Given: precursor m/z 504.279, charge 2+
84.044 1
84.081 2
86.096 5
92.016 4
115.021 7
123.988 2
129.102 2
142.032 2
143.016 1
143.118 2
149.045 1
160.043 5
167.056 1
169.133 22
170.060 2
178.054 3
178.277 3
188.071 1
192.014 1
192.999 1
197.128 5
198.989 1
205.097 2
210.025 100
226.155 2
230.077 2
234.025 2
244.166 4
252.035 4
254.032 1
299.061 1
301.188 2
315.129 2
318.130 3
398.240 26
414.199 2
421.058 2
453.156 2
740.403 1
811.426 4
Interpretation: PVAGDAVPGPK
Match probability: 99%
Alternatives: none
Share of listed intensity explained: 30% | Cleavages seen: 4 of 10 | Organism: Homo sapiens | Observed mass: 1006.543 Da | Cleavage: one end was not made by the enzyme | Order taken from the database: P1-V2, A3-V7, P10-K11
What each peak is:
398.240 → y4
169.133 → a2
197.128 → b2
244.166 → y2
811.426 → y9
301.188 → y3
315.129 → internal-AGDA
129.102 → y1-H2O
84.081 → imm(K-NH3)
226.155 → y2-H2O

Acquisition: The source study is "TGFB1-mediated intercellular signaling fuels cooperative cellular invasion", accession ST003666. The biological material was derived from Homo sapiens. Conditioned media from leader and follower cultures; label-free LC-MS/MS proteomics on Orbitrap Fusion Lumos, searched against human UniProtKB/Swiss-Prot. The enzyme used for digestion was trypsin. Acquisition: HCD on Thermo Orbitrap Fusion Lumos Tribrid.